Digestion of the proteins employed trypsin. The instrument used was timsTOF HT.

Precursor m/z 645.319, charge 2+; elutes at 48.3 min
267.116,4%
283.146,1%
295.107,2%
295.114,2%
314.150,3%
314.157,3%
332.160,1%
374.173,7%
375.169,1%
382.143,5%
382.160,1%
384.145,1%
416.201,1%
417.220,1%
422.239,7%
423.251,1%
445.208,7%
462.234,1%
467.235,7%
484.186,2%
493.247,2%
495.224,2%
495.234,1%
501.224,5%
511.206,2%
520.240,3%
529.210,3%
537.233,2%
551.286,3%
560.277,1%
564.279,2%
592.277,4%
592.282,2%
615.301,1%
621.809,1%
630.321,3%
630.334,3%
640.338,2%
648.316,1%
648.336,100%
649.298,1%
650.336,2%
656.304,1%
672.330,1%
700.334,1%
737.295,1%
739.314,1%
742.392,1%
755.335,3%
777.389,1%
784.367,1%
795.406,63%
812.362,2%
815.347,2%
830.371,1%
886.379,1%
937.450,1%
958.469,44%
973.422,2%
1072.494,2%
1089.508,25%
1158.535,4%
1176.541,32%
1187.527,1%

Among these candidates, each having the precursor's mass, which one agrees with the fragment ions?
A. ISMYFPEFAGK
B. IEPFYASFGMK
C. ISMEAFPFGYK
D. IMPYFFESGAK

A. The matched b and y ions number 9 for A, 1 for B, 4 for C and 2 for D.

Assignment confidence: high, 99%
Peak labels: 314.16 is b3-H2O; 332.16 is b3; 374.17 is int. FPE; 382.14 is int. SMY; 422.24 is y4; 445.21 is int. PEFA; 467.24 is a4; 495.22 is b4; 529.21 is int. SMYF; 537.23 is int. YFPE; 551.29 is y5; 630.32 is y6-H2O; 648.34 is y6; 777.39 is y7-H2O; 795.41 is y7; 958.47 is y8; 1072.49 is y9-NH3; 1089.51 is y9; 1158.54 is y10-H2O; 1176.54 is y10